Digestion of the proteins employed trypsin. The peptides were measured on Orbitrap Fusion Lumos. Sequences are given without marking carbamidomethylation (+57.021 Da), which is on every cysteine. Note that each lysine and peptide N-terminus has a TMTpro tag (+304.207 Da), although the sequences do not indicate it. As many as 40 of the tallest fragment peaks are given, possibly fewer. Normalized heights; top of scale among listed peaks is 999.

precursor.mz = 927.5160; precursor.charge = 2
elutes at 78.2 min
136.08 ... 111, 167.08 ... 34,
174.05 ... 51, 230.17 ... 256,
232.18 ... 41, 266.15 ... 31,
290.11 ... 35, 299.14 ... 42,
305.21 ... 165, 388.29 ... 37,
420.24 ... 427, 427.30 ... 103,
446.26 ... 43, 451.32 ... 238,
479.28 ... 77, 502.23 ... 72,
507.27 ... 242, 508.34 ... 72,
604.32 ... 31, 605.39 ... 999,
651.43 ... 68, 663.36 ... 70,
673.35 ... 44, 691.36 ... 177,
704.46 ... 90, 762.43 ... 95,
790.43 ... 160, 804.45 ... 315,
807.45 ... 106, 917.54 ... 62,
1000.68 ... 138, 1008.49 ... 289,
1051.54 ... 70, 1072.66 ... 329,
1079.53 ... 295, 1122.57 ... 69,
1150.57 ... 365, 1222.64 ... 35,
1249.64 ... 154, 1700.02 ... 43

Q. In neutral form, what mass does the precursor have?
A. 1853.017 Da; that is (m/z − 1.00728) times 2.

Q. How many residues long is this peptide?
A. 12 residues long.

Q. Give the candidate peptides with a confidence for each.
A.
1. DSPSVW(diox)AAVPGK [fairly high, 90%]

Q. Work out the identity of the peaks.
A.
y1+ 451.32
y2+ 508.34
y3+ 605.39
y4+ 704.46
b1+ 420.24
b2+ 507.27
b3+ 604.32
b4+ 691.36
b5+ 790.43
b6+ 1008.49
b7+ 1079.53
b8+ 1150.57
b9+ 1249.64
b4-H2O+ 673.35
a2+ 479.28
a4+ 663.36
a5+ 762.43
a7+ 1051.54
a8+ 1122.57
int. W(diox)A 290.11
int. PSVW(diox) 502.23
whole tag 305.21

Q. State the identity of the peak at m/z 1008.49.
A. The peak at m/z 1008.49 is b6+: the first 6 residues (DSPSVW), charge 1+.

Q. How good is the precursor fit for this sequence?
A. The theoretical m/z is 927.5163, which gives an error of -0.3 ppm.

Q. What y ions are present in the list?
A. y1, y2, y3 and y4.